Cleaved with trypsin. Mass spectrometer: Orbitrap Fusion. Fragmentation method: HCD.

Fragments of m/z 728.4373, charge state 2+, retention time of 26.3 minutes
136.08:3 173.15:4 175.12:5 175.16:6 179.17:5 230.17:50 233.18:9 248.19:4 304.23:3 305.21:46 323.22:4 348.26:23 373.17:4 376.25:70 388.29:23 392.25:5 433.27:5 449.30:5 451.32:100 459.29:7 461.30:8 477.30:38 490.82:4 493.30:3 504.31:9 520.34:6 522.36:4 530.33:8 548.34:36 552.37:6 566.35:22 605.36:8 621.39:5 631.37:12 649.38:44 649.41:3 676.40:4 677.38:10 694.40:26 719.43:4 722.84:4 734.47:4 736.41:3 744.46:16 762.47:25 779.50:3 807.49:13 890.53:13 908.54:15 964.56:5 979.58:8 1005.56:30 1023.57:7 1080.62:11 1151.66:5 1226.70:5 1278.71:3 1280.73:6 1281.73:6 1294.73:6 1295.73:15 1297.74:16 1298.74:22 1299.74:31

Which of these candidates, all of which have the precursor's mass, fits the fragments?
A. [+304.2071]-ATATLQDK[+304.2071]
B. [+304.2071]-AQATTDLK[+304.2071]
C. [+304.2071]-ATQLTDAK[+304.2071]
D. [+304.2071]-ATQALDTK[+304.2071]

Selected: A, [+304.2071]-ATATLQDK[+304.2071]. b and y ions matched in the spectrum: 14 for A, 6 for B, 8 for C and 9 for D.

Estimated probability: 99%
Ion assignments:
- 451.32: y1
- 566.35: y2
- 694.40: y3
- 807.49: y4
- 908.54: y5
- 979.58: y6
- 1080.62: y7
- 376.25: b1
- 477.30: b2
- 548.34: b3
- 649.38: b4
- 762.47: b5
- 890.53: b6
- 1005.56: b7
- 676.40: y3-18
- 677.38: y3-17
- 459.29: b2-18
- 530.33: b3-18
- 631.37: b4-18
- 744.46: b5-18
- 348.26: a1
- 449.30: a2
- 520.34: a3
- 621.39: a4
- 734.47: a5
- 719.43: parent-18^2
- 305.21: intact tag